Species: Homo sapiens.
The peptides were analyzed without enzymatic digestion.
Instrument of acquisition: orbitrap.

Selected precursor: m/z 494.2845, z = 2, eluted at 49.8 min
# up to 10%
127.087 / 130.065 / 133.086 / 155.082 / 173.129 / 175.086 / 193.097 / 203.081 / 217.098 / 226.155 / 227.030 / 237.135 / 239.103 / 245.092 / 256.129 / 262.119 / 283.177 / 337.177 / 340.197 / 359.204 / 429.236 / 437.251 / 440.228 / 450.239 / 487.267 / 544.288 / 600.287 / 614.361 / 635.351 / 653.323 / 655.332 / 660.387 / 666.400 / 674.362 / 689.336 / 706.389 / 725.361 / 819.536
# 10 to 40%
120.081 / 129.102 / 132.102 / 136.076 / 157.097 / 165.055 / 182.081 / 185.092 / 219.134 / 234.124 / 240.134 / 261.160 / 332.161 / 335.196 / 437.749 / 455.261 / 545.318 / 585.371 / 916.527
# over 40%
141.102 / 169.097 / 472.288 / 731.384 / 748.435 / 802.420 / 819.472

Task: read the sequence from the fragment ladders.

The precursor ion at m/z 494.2845 carries charge 2+, so its neutral mass is 986.554 Da.

y series, C-terminal end first, starting from the mass of water plus a proton (19.018):
y1 132.102: +113.084 = L/I
y2 219.134: +87.032 = S
y4 472.288: +253.154 = a gap that could be P + R
y5 585.371: +113.083 = L/I
y6 748.435: +163.064 = Y
y7 819.472: +71.037 = A
y8 916.527: +97.055 = P
From the last y ion to the intact peptide (MH+): 71.03 = A

b-ion ladder, read starting at the N-terminus, from a single proton (1.007):
b2 169.097: +168.090 = a gap that could be A + P
b3 240.134: +71.037 = A

That gives APAYL<gap 253.154>SL; these steps do not settle the rest. L stands for leucine or isoleucine, which have the same mass.

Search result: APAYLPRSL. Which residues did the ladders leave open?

PR weighs 253.154, for the gap of 253.154.
The whole peptide comes to 986.555 Da, against 986.554 measured.

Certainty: 0.99
Peak annotations: 132.102 y1; 219.134 y2; 472.288 y4; 585.371 y5; 748.435 y6; 819.472 y7; 916.527 y8; 169.097 b2; 240.134 b3; 455.261 y4-NH3; 141.102 a2; 332.161 internal PAY; 136.076 imm Y